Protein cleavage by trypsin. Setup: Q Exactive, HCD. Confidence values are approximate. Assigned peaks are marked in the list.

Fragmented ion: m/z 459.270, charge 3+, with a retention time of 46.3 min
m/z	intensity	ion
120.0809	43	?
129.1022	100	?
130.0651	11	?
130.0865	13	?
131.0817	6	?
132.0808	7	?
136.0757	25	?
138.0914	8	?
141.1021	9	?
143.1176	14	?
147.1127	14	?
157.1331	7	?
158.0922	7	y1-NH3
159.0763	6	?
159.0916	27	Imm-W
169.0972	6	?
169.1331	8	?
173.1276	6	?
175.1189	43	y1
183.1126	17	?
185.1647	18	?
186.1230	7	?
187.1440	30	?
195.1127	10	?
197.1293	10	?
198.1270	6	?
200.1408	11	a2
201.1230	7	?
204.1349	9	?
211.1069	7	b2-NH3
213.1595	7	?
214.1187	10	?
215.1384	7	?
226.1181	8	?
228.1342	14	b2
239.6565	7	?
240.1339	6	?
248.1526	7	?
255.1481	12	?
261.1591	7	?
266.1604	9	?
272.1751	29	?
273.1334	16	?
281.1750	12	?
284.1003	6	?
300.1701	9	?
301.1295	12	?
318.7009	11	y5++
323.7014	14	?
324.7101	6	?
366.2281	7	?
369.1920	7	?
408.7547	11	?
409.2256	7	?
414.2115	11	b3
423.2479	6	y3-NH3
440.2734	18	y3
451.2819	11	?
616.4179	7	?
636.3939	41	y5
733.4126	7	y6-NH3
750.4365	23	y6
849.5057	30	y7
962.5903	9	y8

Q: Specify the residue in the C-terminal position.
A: R (arginine).

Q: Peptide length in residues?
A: It contains 11 residues.

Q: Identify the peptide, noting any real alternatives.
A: INWIVNPVHKR
Estimated confidence: secure